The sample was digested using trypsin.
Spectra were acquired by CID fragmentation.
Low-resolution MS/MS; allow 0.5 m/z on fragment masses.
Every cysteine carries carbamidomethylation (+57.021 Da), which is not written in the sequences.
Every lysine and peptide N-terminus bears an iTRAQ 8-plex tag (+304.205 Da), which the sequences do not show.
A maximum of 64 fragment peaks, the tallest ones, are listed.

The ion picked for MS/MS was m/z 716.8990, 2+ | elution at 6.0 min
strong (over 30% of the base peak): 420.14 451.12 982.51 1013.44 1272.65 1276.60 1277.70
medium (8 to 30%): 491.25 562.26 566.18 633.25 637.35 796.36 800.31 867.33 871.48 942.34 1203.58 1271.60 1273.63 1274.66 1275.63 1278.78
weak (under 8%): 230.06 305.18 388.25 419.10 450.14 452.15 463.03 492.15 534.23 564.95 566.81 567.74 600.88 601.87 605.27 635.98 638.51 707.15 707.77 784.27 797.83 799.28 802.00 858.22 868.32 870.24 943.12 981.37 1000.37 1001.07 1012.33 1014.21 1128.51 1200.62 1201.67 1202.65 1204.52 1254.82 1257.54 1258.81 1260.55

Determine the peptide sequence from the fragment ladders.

With a charge of 2+, the precursor at m/z 716.8990 amounts to 1431.783 Da as a neutral molecule.

Beginning at water plus a proton (19.018), read the y ions from the C-terminus:
y1 451.12: +432.10 = K(+304.21)
y2 566.18: +115.06 = D
y3 637.35: +71.17 = A
y4 800.31: +162.96 = Y
y5 871.48: +71.17 = A
y6 942.34: +70.86 = A
y7 1013.44: +71.10 = A
The last y ion falls 419.35 short of MH+, which corresponds to D with the terminal +304.21

b ions read from the N-terminal end; the starting point is a proton (1.007):
b1 420.14: +419.13 = D with the terminal +304.21
b2 491.25: +71.11 = A
b3 562.26: +71.01 = A
b4 633.25: +70.99 = A
b5 796.36: +163.11 = Y
b6 867.33: +70.97 = A
b7 982.51: +115.18 = D
Step from the last b ion to MH+ less water: 432.27 = K(+304.21)

Match = DAAAYADK, mass (calc.) = 1431.782 Da.

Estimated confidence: firm, 99%
Peak labels: 451.12 y1 | 566.18 y2 | 637.35 y3 | 800.31 y4 | 871.48 y5 | 942.34 y6 | 1013.44 y7 | 420.14 b1 | 491.25 b2 | 562.26 b3 | 633.25 b4 | 796.36 b5 | 867.33 b6 | 982.51 b7 | 534.23 a3 | 707.77 prec-18^2 | 452.15 y1 M+1 | 492.15 b2 M+1 | 638.51 y3 M+1 | 868.32 b6 M+1